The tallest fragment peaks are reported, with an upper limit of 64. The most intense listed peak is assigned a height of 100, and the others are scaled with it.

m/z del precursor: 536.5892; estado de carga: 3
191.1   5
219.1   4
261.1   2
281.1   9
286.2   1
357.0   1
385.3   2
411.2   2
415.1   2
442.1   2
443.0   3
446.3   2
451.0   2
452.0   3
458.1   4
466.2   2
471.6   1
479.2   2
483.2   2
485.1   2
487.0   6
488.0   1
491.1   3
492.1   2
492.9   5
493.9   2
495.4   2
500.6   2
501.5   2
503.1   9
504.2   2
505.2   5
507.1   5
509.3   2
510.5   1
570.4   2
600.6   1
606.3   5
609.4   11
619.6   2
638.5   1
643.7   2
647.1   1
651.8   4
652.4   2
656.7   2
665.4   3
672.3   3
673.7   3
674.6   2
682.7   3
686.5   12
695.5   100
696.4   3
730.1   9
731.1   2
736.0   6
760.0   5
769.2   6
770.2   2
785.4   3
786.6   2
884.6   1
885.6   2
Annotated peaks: y4 (505.2); y5 (606.3); y6²⁺ (385.3); y9²⁺ (570.4); y10²⁺ (651.8); y11²⁺ (695.5); b2 (219.1); b10²⁺ (609.4); y11-H2O²⁺ (686.5); a2 (191.1)
Interpretation: AFSYKLEYTDENK
Reliability: very high, 99%
Monoisotopic mass: 1606.7515 Da
Share of listed intensity explained: 50%
Bonds covered: 7 of 12
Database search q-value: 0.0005
Taxon: Mesomycoplasma hyopneumoniae
Observed mass: 1606.746 Da
Order not shown by the fragments: A1-F2, K5-E7, E11-K13

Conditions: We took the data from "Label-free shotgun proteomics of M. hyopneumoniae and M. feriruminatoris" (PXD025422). The study covers Mesomycoplasma hyopneumoniae 232 and Mycoplasma feriruminatoris. Sample conditions: strain: 232; material: cells; medium: Hayflick medium without glucose with 0.5% sodium pyruvate; time: 48 h growth. Digestion protease: trypsin. Acquired on LTQ Orbitrap Velos with CID. Fragment masses are of low resolution, good to about 0.5 m/z.